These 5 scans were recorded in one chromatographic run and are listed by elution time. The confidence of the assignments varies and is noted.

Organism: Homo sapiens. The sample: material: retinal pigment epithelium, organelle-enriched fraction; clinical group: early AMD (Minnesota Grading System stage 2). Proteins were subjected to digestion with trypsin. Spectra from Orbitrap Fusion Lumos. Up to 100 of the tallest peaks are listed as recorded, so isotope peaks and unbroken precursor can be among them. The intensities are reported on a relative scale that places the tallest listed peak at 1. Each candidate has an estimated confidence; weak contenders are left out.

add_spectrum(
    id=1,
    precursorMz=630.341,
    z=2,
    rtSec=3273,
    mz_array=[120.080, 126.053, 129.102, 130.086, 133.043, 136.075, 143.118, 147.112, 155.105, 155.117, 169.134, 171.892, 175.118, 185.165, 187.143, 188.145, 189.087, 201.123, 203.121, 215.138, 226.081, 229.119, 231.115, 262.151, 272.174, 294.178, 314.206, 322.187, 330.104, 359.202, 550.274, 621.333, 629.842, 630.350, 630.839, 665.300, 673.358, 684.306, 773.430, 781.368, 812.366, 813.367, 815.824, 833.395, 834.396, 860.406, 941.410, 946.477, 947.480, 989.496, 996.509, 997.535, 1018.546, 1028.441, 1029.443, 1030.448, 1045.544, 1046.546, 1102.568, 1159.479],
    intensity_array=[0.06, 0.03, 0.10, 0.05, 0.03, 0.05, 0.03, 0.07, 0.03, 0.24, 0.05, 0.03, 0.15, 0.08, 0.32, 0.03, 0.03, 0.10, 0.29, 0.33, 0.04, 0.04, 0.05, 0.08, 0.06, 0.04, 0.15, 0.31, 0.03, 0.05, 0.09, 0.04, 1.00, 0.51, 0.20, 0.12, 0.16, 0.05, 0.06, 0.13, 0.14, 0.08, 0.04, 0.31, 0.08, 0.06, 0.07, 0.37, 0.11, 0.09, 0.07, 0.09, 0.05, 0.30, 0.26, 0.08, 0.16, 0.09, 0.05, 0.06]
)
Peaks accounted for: y_8 (946.48), b_2 (215.14), a_2 (187.14), y_7 (833.40), y_9 (1045.54), y_6 (673.36), b_3 (314.21), y_1 (175.12), y_8 M+1 (947.48), y_9 M+1 (1046.55), y_7 M+1 (834.40), b_7 (773.43), y_2 (272.17), y_3 (359.20), p-H2O 2+ (621.33), a_2 M+1 (188.15), C(cam) immonium (133.04)
Candidates, best first:
* TLVLC(cam)SVQSPR, very strong, 99%
Mods: carbamidomethylation on C5
Matched intensity: 32%
Backbone bonds with an ion: 8 of 10
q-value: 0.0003
From protein: Thiol S-methyltransferase TMT1B (TMT1B, Q6UX53)
Location: 144-154
Precursor neutral mass: 1258.667 Da
Peptide ends: one end was not made by the enzyme

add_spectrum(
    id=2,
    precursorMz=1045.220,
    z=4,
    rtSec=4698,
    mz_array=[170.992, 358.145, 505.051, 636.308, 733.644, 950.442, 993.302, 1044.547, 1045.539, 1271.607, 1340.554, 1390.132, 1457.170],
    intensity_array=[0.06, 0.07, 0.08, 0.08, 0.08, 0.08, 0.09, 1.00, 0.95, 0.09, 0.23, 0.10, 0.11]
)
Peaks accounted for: y_13 (1340.55), b_11 (1271.61), b_11 2+ (636.31)
Candidates, best first:
* IPNKPEFEDSNPSPLPPDMAPGQSYQPQSESASSSSMDK selected as M+1, weak, 60%
Precursor neutral mass: 4176.851 Da (M+1 peak)

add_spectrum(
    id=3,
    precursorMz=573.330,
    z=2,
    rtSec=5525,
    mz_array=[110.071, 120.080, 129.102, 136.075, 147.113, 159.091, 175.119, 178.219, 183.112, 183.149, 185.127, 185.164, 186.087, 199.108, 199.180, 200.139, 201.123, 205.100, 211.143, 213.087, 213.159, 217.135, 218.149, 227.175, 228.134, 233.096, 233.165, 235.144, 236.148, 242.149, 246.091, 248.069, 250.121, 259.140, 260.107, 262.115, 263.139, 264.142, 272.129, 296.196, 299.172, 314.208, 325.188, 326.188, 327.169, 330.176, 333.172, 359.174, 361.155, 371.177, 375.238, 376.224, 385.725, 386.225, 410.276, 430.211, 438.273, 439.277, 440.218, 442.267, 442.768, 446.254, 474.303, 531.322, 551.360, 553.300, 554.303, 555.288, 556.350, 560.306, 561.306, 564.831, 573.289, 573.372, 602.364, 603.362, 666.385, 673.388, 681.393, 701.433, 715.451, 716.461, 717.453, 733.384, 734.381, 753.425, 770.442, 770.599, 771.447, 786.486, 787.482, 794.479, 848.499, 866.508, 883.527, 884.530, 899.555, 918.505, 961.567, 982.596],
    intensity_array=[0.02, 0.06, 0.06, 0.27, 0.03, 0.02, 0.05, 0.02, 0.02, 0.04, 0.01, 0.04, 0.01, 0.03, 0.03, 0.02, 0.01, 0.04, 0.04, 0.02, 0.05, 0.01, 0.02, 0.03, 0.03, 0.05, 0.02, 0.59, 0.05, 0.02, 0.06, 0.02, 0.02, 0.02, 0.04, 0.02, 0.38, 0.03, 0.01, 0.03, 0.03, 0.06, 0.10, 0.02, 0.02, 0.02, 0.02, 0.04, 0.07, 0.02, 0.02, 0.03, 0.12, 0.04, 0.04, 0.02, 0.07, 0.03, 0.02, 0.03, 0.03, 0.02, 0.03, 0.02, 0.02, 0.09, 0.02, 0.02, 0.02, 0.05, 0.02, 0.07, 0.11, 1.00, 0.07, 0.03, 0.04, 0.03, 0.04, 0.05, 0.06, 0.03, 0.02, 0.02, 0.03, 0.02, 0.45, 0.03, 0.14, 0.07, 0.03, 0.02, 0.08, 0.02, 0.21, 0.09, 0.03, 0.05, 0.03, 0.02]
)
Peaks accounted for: a_2 (235.14), y_7 (770.44), b_2 (263.14), Y immonium (136.08), y_8 (883.53), y_7 M+1 (771.45), y_7 2+ (385.73), internal-PLN (325.19), internal-PLNID (553.30), y_8 M+1 (884.53), internal-LPLN (438.27), y_5 (560.31), internal-VL (213.16), a_2 M+1 (236.15), internal-VL-CO (185.16), internal-LP-CO (183.15), internal-PLNIDK (681.39), internal-LP (211.14), y_7 2+ M+1 (386.23), b_2 M+1 (264.14), y_6 (673.39), y_8 2+ (442.27), internal-LN (228.13), internal-LPLN M+1 (439.28), y_8 2+ M+1 (442.77), b_3 (376.22), y_9 (982.60), y_2-H2O (200.14), y_2 (218.15), internal-PLNID M+1 (554.30), y_5 M+1 (561.31), y_8-NH3 (866.51), internal-PLN M+1 (326.19), y_2-NH3 (201.12)
Candidates, best first:
* YVLPLNIDKA, very strong, 99%
Mods: none
Matched intensity: 50%
Backbone bonds with an ion: 6 of 9
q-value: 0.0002
From protein: Retinoid isomerohydrolase (RPE65, Q16518)
Location: 368-377
Precursor neutral mass: 1144.645 Da
Peptide ends: one end was not made by the enzyme

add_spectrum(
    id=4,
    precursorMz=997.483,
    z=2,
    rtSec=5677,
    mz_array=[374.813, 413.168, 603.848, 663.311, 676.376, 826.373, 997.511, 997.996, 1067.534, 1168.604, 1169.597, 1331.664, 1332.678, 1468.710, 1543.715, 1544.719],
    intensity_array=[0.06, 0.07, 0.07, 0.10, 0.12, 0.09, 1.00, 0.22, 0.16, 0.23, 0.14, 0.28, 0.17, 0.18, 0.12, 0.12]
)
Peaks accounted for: y_11 (1331.66), y_10 (1168.60), y_12 (1468.71), y_11 M+1 (1332.68), y_6 (676.38), b_6 (663.31), b_7 (826.37), b_4 (413.17)
Candidates, best first:
* APDELHYTYLDTFGRPV, strong, 90%
Mods: none
Matched intensity: 40%
Backbone bonds with an ion: 5 of 16
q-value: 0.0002
From protein: Dolichyl-diphosphooligosaccharide--protein glycosyltransferase subunit 1 (RPN1, P04843)
Location: 392-408
Precursor neutral mass: 1992.951 Da
Peptide ends: one end was not made by the enzyme

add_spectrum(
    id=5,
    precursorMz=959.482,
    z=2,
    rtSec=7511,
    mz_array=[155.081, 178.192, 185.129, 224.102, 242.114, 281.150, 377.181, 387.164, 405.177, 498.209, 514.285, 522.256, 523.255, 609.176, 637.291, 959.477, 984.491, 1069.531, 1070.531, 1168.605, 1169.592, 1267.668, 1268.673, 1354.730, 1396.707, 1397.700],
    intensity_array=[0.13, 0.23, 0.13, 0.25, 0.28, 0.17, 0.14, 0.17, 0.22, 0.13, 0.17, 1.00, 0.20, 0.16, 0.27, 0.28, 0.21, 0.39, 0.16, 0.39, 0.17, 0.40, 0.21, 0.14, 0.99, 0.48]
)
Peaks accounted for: y_5 (522.26), b_13 (1396.71), b_13 M+1 (1397.70), b_12 (1267.67), b_10 (1069.53), b_11 (1168.61), p 2+ (959.48), internal-PGS (242.11), internal-PGS-H2O (224.10), internal-PGSY (405.18), b_12 M+1 (1268.67), y_5 M+1 (523.26), b_5 (514.29), y_2 (281.15), b_10 M+1 (1070.53), internal-PG (155.08), b_2 (185.13)
Candidates, best first:
* AIIDTFVGHDVVEPGSYV, strong, 90%
Mods: none
Matched intensity: 78%
Backbone bonds with an ion: 7 of 17
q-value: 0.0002
From protein: ATP-binding cassette sub-family A member 2 (ABCA2, Q9BZC7)
Location: 669-686
Precursor neutral mass: 1916.949 Da
Peptide ends: one end was not made by the enzyme